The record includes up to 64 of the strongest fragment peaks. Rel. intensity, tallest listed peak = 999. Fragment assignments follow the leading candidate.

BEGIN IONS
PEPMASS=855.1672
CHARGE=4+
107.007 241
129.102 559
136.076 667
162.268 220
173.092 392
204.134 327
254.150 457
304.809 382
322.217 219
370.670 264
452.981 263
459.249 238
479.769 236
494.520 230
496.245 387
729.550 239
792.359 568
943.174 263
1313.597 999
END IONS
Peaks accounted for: {"y1-H2O": 129.10, "Imm-Y": 136.08, "b2": 173.09, "y2": 204.13, "b3-H2O": 254.15, "y4": 496.25, "y11": 1313.60}
Shortlist:
#1 ATVADHPHVLEGIGSLKTDYPETDDLFYEGK, 60%

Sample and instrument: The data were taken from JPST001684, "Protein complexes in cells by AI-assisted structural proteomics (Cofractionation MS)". The origin of the sample is Bacillus subtilis subsp. subtilis str. 168. Sample details: strain: 168. The proteins underwent trypsin digestion. Instrument of acquisition: Q Exactive.